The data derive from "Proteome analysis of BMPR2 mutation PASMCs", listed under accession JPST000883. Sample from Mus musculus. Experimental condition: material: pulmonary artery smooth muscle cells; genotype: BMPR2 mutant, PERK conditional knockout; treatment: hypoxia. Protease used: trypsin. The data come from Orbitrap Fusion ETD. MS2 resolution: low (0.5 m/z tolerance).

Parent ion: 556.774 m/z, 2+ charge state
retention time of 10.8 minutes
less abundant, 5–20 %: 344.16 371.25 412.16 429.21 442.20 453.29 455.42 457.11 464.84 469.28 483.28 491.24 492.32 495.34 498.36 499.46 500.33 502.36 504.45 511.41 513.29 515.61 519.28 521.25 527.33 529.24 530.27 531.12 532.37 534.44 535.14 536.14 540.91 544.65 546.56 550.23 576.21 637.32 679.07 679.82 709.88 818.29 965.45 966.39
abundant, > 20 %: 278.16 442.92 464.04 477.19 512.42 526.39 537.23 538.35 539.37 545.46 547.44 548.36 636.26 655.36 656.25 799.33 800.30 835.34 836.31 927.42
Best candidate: ANKYVGSDMK [high]
Modifications: none
Intensity explained: 39%
Backbone bonds with an ion: 6 of 9
Protein match: Prolow-density lipoprotein receptor-related protein 1 (Lrp1, Q91ZX7)
Residues: 2446-2455
Measured neutral mass: 1111.533 Da
Residues the ladder does not order: G6-D8, M9-K10
What each peak is: 835.34 -> b8, 799.33 -> y7, 547.44 -> parent-H2O^2, 278.16 -> y2, 636.26 -> y6, 537.23 -> y5, 836.31 -> b8 iso1, 800.30 -> y7 iso1, 477.19 -> b4, 927.42 -> y8, 521.25 -> y9^2, 576.21 -> b5, 637.32 -> y6 iso1, 818.29 -> b8-NH3